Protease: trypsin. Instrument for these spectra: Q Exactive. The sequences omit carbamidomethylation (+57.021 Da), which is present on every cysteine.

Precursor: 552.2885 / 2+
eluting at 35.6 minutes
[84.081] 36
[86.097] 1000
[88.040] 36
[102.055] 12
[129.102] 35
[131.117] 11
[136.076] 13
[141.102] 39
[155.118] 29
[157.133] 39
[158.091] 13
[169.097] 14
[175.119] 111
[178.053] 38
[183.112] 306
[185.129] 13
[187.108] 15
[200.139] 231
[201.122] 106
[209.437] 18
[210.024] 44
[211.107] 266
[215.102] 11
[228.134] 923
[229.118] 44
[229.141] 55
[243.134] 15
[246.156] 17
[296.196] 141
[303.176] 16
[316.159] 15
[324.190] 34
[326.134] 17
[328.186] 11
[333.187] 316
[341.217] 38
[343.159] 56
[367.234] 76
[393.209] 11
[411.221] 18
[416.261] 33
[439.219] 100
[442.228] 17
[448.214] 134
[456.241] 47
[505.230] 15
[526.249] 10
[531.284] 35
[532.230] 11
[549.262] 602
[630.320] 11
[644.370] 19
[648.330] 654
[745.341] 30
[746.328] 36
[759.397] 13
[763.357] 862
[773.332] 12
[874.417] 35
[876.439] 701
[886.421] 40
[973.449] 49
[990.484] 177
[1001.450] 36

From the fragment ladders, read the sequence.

The 2+ precursor ion, m/z 552.2885, has neutral mass 1102.562 Da.

y series (read from the C-terminus; start 19.018, water plus a proton):
y1 175.119: +156.101 = R
y2 246.156: +71.037 = A
y3 333.187: +87.031 = S
y4 448.214: +115.027 = D
y5 549.262: +101.048 = T
y6 648.330: +99.068 = V
y7 763.357: +115.027 = D
y8 876.439: +113.082 = L/I
y9 990.484: +114.045 = N
MH+ - last y ion: 113.09 = L/I

b fragments, read from the N-terminus, starting with one proton (1.007):
b2 228.134: +227.127 = a gap that could be A + R, or L/I + N, or Q + V
b3 341.217: +113.083 = L/I
b4 456.241: +115.024 = D

matched_peptide = LNLDVTDSAR; calculated_mass = 1102.562 Da. The mass differences alone cannot distinguish L from I.

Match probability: 0.99
Assigned peaks:
mz,ion
86.097,immonium L/I
88.040,immonium D
158.091,y1-NH3+
175.119,y1+
183.112,internal VT-H2O
187.108,internal DV-CO
200.139,a2+
201.122,internal VT
211.107,b2-NH3+
215.102,internal DV
228.134,b2+
246.156,y2+
316.159,y3-NH3+
324.190,b3-NH3+
328.186,internal LDV
333.187,y3+
341.217,b3+
343.159,internal NLD
439.219,b4-NH3+
442.228,internal NLDV
448.214,y4+
456.241,b4+
532.230,y5-NH3+
549.262,y5+
630.320,y6-H2O+
648.330,y6+
745.341,y7-H2O+
746.328,y7-NH3+
763.357,y7+
876.439,y8+
973.449,y9-NH3+
990.484,y9+
Further peaks fit a co-eluting peptide: EVDDLDIAGR/2 at m/z 551.77, with b2+ 229.118, y3+ 303.176, y4+ 416.261, y5+ 531.284, y6+ 644.370, y7+ 759.397